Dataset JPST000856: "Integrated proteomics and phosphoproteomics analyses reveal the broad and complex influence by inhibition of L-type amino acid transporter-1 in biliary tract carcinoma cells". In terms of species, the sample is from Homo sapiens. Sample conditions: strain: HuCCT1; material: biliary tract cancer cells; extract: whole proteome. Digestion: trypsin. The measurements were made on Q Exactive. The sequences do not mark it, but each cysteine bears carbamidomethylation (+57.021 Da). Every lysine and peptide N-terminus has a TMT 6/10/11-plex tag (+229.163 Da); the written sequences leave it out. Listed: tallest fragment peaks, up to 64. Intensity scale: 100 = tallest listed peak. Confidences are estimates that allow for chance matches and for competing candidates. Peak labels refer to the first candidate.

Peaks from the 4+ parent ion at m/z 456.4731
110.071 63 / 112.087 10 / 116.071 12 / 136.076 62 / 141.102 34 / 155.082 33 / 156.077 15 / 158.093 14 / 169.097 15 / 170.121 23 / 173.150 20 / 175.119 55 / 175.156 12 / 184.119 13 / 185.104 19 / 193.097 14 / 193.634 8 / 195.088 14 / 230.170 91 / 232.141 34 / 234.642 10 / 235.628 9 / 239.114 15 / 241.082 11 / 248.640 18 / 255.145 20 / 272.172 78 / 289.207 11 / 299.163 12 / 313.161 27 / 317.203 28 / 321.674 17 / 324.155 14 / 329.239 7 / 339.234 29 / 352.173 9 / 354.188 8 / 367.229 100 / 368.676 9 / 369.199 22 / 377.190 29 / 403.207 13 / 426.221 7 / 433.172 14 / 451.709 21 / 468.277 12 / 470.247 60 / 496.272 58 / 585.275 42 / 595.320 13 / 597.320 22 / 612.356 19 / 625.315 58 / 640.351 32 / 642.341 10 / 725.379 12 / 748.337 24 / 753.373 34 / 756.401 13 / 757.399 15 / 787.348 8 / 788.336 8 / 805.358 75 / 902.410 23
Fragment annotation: y1 +R (175.119), y2 +G (232.141), y3 +H (369.199), y3++ (185.104), y4 +T (470.247), y4++ (235.628), y5 +D (585.275), y6 +Y (748.337), y7 +G (805.358), y8 +P (902.410), y8++ (451.709), b1 +H (367.229), b1++ (184.119), b2 +E (496.272), b2++ (248.640), b3 +E (625.315), b3++ (313.161), b4 +Q (753.373), b4++ (377.190), y1-NH3 (158.093), y3-NH3 (352.173), y7-H2O (787.348), y7-NH3 (788.336), b4-NH3++ (368.676), a1 (339.234), a2 (468.277), a3 (597.320), a4 (725.379), PA-CO internal (141.102), PG internal (155.082), PA internal (169.097), HG internal (195.088), TH internal (239.114), PGYD internal (433.172), Imm-H (110.071), Imm-R-NH3 (112.087), Imm-Y (136.076), cleaved tag (230.170)
Candidate sequences:
  HEEQPAPGYDTHGR (0.99)
Modified residues: only the fixed ones
Error: +2.0 ppm
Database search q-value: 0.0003